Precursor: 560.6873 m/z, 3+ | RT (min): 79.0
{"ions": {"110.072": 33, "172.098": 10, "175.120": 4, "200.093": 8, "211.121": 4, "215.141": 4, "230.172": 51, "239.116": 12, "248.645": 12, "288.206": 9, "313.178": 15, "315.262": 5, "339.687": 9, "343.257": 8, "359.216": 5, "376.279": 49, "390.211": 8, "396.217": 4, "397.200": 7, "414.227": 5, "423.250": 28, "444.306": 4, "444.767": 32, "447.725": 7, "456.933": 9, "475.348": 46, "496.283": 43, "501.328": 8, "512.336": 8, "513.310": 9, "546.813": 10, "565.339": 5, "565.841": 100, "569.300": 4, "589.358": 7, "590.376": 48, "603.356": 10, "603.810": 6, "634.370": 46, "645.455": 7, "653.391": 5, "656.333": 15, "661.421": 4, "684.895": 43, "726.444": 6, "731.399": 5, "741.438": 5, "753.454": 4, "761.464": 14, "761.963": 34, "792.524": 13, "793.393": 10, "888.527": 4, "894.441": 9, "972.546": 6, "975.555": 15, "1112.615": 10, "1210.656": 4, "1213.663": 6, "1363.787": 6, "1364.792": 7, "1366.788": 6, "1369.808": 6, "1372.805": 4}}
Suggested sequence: (tmt)-EK(tmt)GDFGLVK(tmt)
Est. probability: 0.99
Alternative assignments: nothing close
Molecular formula: C69[13C]12H133N14[15N]3O20; Protein: Superoxide dismutase (Dhaf_1236, B8G178); Residues: 51-59; Order taken from the database: K2-D4
Peaks accounted for: 230.172 intact tag, 359.216 b1, 376.279 y1, 444.767 b4 2+, 475.348 y2, 546.813 b6 2+, 603.356 b7 2+, 645.455 y4, 661.421 y8 2+, 792.524 y5, 888.527 b4

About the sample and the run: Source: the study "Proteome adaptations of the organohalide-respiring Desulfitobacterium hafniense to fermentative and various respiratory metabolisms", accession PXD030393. Species sampled: Desulfitobacterium hafniense DCB-2. Cell pellets sonicated, SDS-solubilised, FASP digestion with Lys-C/trypsin, TMT10plex labelling, pooled, OFF-Gel fractionation into 12 fractions; nano RP C18 LC on Orbitrap Fusion Lumos, top-speed DDA with HCD. Proteolysis was carried out with trypsin. The spectra come from Orbitrap Fusion Lumos, and fragmentation was by HCD.